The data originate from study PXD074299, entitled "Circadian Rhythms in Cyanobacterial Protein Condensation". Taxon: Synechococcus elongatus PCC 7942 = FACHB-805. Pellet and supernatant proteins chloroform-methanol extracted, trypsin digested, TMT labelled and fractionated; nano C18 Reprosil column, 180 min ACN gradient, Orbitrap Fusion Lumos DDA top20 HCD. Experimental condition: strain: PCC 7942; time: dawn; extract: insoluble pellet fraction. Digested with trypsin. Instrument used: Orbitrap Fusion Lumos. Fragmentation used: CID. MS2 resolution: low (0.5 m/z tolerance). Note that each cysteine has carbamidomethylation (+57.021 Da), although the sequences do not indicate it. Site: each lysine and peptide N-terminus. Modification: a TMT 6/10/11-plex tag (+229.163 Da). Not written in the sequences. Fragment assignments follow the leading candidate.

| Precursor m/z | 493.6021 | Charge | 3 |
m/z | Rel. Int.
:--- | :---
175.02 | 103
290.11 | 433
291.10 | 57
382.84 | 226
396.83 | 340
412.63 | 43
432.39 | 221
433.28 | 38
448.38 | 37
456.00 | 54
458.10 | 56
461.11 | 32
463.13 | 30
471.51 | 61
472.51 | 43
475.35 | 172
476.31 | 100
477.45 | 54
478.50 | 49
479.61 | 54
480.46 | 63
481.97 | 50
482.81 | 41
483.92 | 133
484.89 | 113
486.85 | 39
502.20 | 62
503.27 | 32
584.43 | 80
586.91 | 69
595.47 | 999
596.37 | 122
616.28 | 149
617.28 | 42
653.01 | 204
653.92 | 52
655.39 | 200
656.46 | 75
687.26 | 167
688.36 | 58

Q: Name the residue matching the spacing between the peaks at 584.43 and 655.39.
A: gap=70.96; residue=alanine (A); residue mass=71.04

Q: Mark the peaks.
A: 175.02 -> y1, 290.11 -> y2, 502.20 -> y4, 616.28 -> y5, 687.26 -> y6, 412.63 -> y7^2, 448.38 -> y8^2, 584.43 -> b3, 655.39 -> b4, 396.83 -> b5^2, 432.39 -> b6^2, 595.47 -> b9^2, 653.01 -> b10^2, 617.28 -> y5 isotope, 656.46 -> b4 isotope, 688.36 -> y6 isotope

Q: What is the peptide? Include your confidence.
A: LLQAHANPDDR, probability 99%

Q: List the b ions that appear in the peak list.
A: b3, b4, b5, b6, b9 and b10.

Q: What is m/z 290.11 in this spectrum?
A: m/z 290.11 corresponds to y2, i.e. the last 2 residues (DR), charge 1+.

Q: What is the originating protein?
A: Exonuclease RecJ (Synpcc7942_0517, Q31QX0), residues 76 to 86.

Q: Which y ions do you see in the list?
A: y1, y2, y4, y5, y6, y7 and y8.